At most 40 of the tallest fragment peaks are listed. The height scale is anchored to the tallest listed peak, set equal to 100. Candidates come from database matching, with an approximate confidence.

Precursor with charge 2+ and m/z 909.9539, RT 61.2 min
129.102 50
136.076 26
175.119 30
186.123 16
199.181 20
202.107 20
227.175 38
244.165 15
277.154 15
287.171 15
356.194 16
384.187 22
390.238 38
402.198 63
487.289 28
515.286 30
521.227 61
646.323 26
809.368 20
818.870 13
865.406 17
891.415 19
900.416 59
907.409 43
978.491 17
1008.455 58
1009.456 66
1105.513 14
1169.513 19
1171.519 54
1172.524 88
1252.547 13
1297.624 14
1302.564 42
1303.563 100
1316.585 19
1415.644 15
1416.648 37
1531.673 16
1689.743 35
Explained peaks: y1-H2O at 129.10; imm(Y) at 136.08; a2 at 199.18; b2 at 227.18; y2 at 244.17; b3 at 390.24; y9-CH4SO at 1105.51; y9 at 1169.51; y10 at 1316.59
Best candidate: ILYLFYEDM(+15.99)KENPK (90%)
PTMs: oxidation on M9 | Theoretical neutral mass: 1817.8910 Da | Mass error: +1.2 ppm | Share of listed intensity explained: 18% | Cleavages seen: 5 of 13 | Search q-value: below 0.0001 | Organism: Mus musculus | Order not fixed by the main ion series: Y6-N12, P13-K14

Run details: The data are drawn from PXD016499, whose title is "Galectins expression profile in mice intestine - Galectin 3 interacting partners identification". Organism of origin: Mus musculus. Sample conditions: strain: C57BL/6; material: jejunum enterocytes. The digesting enzyme was trypsin. Fragmentation technique: HCD.